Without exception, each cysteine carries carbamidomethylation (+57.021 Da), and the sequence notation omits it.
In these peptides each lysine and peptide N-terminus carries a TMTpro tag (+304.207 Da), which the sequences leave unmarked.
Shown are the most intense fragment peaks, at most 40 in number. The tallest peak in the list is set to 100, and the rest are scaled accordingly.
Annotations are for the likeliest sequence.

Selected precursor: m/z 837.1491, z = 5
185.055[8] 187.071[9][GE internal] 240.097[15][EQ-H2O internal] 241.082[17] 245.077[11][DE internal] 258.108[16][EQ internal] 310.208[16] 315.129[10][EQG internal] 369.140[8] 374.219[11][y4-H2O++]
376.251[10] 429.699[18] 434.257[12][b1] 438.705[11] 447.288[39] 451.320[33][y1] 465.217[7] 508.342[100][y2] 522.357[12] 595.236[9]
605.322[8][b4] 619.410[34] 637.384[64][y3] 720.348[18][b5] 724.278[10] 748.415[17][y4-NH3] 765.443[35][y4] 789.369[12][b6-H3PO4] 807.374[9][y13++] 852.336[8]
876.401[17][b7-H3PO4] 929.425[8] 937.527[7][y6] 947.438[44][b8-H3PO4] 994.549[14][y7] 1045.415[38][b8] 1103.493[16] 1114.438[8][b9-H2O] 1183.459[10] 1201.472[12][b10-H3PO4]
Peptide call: EGGGDS[Phospho]SASS[Phospho]PTEEEQEQGEIGACSDEGTAQEGK
Match confidence: 30%
Could also be: EGGGDSS[Phospho]ASS[Phospho]PTEEEQEQGEIGACSDEGTAQEGK, probability 30%; EGGGDSS[Phospho]AS[Phospho]SPTEEEQEQGEIGACSDEGTAQEGK, probability 10%; EGGGDS[Phospho]SAS[Phospho]SPTEEEQEQGEIGACSDEGTAQEGK, probability 10%

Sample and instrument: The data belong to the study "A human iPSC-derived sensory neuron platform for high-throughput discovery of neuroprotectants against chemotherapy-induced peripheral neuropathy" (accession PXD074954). This one is from Homo sapiens. The protease used was trypsin. For these measurements the instrument was Orbitrap Ascend and fragmentation was done by HCD.